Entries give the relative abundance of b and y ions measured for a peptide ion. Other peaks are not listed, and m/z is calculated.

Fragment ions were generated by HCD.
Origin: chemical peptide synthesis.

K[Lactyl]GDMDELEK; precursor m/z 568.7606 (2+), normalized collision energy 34
147.113 <842> y1
258.145 <651> b2
276.155 <383> y2
373.172 <487> b3
389.239 <233> y3
518.282 <136> y4
619.239 <140> b5
633.309 <127> y5
748.282 <134> b6
764.349 <367> y6
879.376 <406> y7
936.398 <999> y8

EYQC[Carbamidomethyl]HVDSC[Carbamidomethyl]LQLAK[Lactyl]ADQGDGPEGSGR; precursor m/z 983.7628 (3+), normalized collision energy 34
175.119 <266> y1
232.140 <113> y2
376.194 <338> y4
505.237 <71> y5
602.289 <182> y6
659.311 <999> y7
831.359 <245> y9
959.418 <243> y10
1074.445 <354> y11
1145.482 <477> y12
1345.598 <203> y13
1416.635 <148> y14

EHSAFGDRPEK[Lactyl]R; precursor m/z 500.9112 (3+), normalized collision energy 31
134.058 <2> b2++
175.119 <143> y1
213.093 <30> b4++
267.109 <281> b2
301.169 <85> y4++
354.141 <46> b3
375.235 <135> y2
379.219 <235> y5++
425.178 <3> b4
436.733 <22> y6++
450.702 <9> b8++
465.244 <130> y7++
499.228 <12> b9++
504.278 <12> y3
538.778 <286> y8++
563.749 <7> b10++
574.296 <351> y9++
601.330 <80> y4
617.812 <999> y10++
629.268 <5> b6
663.807 <4> b11++
744.295 <5> b7
929.480 <3> y7
1126.491 <1> b10

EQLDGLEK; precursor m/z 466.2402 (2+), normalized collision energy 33
147.113 <890> y1
258.108 <359> b2
276.155 <869> y2
371.193 <399> b3
389.239 <999> y3
446.261 <164> y4
561.288 <125> y5
656.325 <49> b6
674.372 <140> y6

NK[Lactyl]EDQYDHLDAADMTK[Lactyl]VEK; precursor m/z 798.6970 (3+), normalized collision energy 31
147.113 <206> y1
276.155 <312> y2
315.166 <999> b2
375.224 <207> y3
444.209 <246> b3
483.196 <4> b7++
551.725 <86> b8++
559.236 <46> b4
575.340 <158> y4
608.267 <89> b9++
665.781 <33> b10++
676.388 <146> y5
687.294 <33> b5
701.299 <9> b11++
715.353 <159> y12++
736.818 <19> b12++
772.867 <99> y13++
794.332 <19> b13++
807.428 <261> y6
850.358 <11> b6
854.398 <92> y14++
910.376 <5> b15++
918.428 <151> y15++
922.455 <204> y7
965.385 <41> b7
975.941 <442> y16++
993.492 <131> y8
1010.434 <4> b16++
1040.462 <548> y17++
1064.529 <179> y9
1124.489 <22> b18++
1140.521 <127> y18++
1179.556 <237> y10
1215.528 <8> b9
1292.640 <125> y11
1429.699 <23> y12
1472.629 <3> b12
1544.726 <14> y13
1707.789 <12> y14